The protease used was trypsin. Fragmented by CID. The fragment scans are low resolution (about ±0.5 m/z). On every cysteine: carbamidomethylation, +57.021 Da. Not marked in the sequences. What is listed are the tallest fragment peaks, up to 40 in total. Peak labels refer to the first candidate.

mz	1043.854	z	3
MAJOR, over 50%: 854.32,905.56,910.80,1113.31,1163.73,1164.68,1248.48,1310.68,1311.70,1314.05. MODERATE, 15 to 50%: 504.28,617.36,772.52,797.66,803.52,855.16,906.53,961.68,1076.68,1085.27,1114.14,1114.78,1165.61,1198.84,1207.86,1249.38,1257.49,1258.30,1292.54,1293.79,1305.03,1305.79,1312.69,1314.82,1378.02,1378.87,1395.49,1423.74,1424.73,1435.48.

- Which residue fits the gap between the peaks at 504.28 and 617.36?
  That is a gap of 113.08, so it matches leucine or isoleucine (L/I) (residue mass 113.08).

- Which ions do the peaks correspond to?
  y5+ = 504.28, y6+ = 617.36, y8+ = 803.52, y10+ = 961.68, y11+ = 1076.68, y12+ = 1163.73, y13+ = 1310.68, y14+ = 1423.74, y21++ = 1113.31, b8+ = 905.56, b11+ = 1293.79, b14++ = 797.66, b15++ = 854.32, b16++ = 910.80, b19++ = 1085.27, b22++ = 1207.86, b23++ = 1257.49, b24++ = 1314.05, b26++ = 1378.02, b27++ = 1435.48, b22-H2O++ = 1198.84, b8+ isotope = 906.53, y13+ isotope = 1311.70, y14+ isotope = 1424.73

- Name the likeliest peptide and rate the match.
  VSEHPEILPYQGQDIIFSDGTSVLGADNK
Probability correct: 0.99